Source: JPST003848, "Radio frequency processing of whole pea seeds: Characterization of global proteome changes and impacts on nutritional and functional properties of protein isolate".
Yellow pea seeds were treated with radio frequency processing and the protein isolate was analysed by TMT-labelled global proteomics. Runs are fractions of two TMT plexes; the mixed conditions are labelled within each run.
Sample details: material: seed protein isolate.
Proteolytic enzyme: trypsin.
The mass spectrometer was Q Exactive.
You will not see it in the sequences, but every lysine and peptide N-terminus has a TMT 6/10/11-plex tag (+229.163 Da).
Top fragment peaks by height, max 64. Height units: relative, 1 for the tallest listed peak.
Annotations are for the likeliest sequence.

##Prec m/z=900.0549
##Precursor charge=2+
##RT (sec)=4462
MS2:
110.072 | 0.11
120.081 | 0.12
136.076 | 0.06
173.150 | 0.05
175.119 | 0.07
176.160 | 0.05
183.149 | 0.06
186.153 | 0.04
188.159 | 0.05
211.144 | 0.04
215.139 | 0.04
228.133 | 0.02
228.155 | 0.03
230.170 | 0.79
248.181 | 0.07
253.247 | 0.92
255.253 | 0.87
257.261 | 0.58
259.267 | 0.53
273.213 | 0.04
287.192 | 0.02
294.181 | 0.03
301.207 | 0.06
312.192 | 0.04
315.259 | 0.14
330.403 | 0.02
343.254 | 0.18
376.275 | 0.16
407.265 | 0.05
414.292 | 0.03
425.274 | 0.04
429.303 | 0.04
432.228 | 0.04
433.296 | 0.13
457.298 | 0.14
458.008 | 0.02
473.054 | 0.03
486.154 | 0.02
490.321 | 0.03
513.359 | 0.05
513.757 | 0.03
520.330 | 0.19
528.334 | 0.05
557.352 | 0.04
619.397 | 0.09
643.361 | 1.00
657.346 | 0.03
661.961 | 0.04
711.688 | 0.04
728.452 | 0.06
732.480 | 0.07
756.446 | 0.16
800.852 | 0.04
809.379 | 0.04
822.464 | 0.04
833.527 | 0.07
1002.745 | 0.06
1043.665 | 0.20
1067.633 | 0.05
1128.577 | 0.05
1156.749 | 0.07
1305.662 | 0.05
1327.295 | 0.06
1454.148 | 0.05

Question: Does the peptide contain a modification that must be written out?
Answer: Nope.

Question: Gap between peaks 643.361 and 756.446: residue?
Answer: Observed 113.085, residue mass 113.084, matched to leucine or isoleucine (L/I).

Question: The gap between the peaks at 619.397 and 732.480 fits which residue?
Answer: The step is 113.083; leucine or isoleucine (L/I) has residue mass 113.084 and matches it.

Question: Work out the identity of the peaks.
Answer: 376.275 is y1 +K, 433.296 is y2 +G, 520.330 is y3 +S, 619.397 is y4 +V, 732.480 is y5 +L, 833.527 is y6 +T, 1043.665 is y8 +PI, 1156.749 is y9 +I, 343.254 is b1 +L, 457.298 is b2 +N, 528.334 is b3 +A, 643.361 is b4 +D, 756.446 is b5 +I, 1067.633 is b8 +PIT, 315.259 is a1, 429.303 is a2, 728.452 is a5, 294.181 is int. PIT-H2O, 312.192 is int. PIT, 425.274 is int. IPIT, 230.170 is cleaved tag

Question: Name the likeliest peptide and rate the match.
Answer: LNADIPITLVSGK, high

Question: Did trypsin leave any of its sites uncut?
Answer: None were missed.